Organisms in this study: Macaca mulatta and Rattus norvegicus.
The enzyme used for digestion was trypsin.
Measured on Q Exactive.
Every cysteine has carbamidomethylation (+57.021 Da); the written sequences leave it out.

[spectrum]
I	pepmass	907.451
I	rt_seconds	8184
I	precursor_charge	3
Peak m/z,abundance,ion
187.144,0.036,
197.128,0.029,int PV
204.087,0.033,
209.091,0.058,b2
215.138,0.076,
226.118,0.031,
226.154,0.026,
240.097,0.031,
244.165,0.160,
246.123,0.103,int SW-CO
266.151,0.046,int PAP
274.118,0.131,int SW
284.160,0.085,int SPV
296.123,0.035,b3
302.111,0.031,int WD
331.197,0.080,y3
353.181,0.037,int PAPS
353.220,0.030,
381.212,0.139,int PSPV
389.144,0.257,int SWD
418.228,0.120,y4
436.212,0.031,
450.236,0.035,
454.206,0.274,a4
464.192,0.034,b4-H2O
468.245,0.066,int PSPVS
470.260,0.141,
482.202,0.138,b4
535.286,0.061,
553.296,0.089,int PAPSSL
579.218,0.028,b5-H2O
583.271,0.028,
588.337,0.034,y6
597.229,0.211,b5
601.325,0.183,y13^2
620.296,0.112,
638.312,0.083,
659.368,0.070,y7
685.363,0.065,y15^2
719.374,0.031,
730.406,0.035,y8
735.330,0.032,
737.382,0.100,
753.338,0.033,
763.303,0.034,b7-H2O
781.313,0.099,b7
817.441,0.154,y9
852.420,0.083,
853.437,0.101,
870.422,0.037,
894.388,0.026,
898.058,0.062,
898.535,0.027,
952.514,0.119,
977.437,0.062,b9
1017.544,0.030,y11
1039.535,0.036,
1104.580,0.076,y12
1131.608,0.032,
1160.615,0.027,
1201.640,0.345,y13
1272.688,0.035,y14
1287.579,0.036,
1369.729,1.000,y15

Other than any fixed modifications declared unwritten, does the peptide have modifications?
Yes; cyclisation to pyroglutamate on the N-terminus.

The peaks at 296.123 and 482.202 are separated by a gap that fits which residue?
The two peaks differ by 186.079; this matches tryptophan (W), residue mass 186.079.

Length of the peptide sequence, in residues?
Peptide length = 28 residues.

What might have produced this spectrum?
[Gln->pyro-Glu]-QPSWDPSPVSSTVPAPSSLSAAAVSPSK
Confidence: high

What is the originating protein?
Reticulon (RTN4, F6UZQ6, Macaca mulatta), residues 105 to 132.

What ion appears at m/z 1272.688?
Identity of m/z 1272.688: y14 - the last 14 residues (APSSLSAAAVSPSK), charge 1+.

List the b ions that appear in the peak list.
b2, b3, b4, b5, b7 and b9.

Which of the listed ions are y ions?
y3, y4, y6, y7, y8, y9, y11, y12, y13, y14 and y15.